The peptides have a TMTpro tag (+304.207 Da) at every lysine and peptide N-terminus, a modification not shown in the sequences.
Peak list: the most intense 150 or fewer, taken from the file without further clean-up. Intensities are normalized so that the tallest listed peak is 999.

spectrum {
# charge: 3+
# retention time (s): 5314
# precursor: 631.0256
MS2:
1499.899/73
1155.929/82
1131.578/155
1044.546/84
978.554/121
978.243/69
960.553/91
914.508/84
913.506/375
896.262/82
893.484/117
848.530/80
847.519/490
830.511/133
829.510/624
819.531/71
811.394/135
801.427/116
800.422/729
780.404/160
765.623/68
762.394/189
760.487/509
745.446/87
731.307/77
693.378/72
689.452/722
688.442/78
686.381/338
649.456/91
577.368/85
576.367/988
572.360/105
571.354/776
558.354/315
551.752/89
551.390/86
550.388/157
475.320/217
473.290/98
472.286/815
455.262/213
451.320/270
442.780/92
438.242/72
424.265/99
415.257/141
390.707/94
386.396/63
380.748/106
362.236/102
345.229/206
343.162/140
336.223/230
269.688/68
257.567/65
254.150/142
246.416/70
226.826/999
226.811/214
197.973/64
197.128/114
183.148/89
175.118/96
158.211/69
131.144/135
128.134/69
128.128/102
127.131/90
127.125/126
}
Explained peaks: 175.118 y1; 472.286 y4; 571.354 y5; 686.381 y6; 800.422 y7; 913.506 y8; 1044.546 y9; 1131.578 y10; 362.236 b1; 475.320 b2; 576.367 b3; 689.452 b4; 760.487 b5; 847.519 b6; 978.554 b7; 455.262 y4-NH3; 558.354 b3-H2O; 829.510 b6-H2O; 960.553 b7-H2O; 197.128 internal VP; 343.162 internal LND; 127.125 reporter ion; 127.131 reporter ion; 128.128 reporter ion; 128.134 reporter ion; 131.144 reporter ion; 473.290 y4 13C; 572.360 y5 13C; 577.368 b3 13C; 801.427 y7 13C; 830.511 b6-H2O 13C; 848.530 b6 13C; 914.508 y8 13C
Shortlist:
1) GLTLASMLNDVPISR - almost certain
Chemical formula: C76[13C]7H144N20[15N]2O25S
Calculated mass: 1890.0569 Da
Precursor mass error: -1.0 ppm
Intensity explained: 65%
Bonds covered: 12 of 14
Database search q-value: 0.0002

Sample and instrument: Cleaved with trypsin. Analysis was carried out on Orbitrap Fusion Lumos.